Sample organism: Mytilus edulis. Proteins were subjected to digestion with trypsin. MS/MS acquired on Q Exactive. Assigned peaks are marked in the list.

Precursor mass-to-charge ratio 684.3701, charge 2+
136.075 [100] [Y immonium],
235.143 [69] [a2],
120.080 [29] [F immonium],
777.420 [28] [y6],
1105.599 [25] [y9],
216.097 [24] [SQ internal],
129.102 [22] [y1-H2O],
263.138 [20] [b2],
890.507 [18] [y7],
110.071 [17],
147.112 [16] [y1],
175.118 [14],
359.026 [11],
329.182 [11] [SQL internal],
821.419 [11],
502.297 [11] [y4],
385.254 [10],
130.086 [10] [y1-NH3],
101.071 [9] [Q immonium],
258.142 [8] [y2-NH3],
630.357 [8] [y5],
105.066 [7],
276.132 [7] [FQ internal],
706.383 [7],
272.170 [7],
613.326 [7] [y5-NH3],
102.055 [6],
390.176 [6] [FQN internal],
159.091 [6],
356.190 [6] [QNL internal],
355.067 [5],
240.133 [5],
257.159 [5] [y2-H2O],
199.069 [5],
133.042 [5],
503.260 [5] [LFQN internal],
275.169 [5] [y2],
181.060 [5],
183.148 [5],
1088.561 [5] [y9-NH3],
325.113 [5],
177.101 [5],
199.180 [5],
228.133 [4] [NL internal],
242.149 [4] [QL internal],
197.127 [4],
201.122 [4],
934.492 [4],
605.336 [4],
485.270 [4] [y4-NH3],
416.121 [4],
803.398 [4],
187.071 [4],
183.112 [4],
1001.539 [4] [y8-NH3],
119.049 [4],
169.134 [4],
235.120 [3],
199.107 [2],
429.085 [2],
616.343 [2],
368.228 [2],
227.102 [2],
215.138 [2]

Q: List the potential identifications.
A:
  YVSQLFQNLQK (prob. 99%)

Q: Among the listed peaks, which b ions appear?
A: b2.

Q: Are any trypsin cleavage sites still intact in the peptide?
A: Missed cleavages: none.

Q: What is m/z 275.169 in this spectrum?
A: The ion y2 accounts for m/z 275.169: the last 2 residues (QK), charge 1+.

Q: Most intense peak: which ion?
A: The peak at m/z 136.075 is the ion Y immonium, which here means the immonium ion of tyrosine.